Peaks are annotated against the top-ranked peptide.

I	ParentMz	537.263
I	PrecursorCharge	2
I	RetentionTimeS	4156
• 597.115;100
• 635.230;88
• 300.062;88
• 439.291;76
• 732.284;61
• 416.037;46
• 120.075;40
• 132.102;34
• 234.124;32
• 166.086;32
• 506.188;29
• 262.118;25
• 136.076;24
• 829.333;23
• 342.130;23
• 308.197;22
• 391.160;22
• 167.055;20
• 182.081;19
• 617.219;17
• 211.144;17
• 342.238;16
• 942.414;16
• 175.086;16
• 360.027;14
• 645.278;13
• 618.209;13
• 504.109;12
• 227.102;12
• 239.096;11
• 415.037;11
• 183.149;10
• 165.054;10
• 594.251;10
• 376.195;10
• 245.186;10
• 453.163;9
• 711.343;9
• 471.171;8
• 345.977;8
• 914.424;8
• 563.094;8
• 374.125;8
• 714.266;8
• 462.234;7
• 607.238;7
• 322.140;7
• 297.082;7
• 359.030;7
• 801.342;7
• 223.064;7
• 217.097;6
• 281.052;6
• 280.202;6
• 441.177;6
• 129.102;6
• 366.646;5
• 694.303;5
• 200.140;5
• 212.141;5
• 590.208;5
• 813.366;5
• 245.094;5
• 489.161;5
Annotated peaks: 132.102 [y1] | 245.186 [y2] | 342.238 [y3] | 439.291 [y4] | 262.118 [b2] | 391.160 [b3] | 506.188 [b4] | 635.230 [b5] | 732.284 [b6] | 829.333 [b7] | 942.414 [b8] | 245.094 [b2-NH3] | 489.161 [b4-NH3] | 617.219 [b5-H2O] | 618.209 [b5-NH3] | 714.266 [b6-H2O] | 234.124 [a2] | 607.238 [a5] | 801.342 [a7] | 914.424 [a8] | 308.197 [internal-PPL] | 342.130 [internal-DEP] | 471.171 [internal-EDEP]
Assignment: NFEDEPPLL
Certainty: 0.99
Mods: none
Chemical formula: C49H72N10O17
Theoretical neutral mass: 1072.5077 Da
Matched intensity: 46%
Protein match: Protein YIPF5 (YIPF5, Q969M3)
Location: 85-93
Order taken from the database: N1-F2

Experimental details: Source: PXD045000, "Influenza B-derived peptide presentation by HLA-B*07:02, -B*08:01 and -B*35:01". Organism of origin: Homo sapiens. Sample conditions: strain: C1R.B*35:01; material: B-lymphoblastoid cells; genotype: transfected with HLA-B*35:01; treatment: uninfected; extract: HLA class I peptides immunopurified with W6/32 antibody; fraction: pool 5. The peptides were not produced by a protease digestion step. Which instrument? Q Exactive.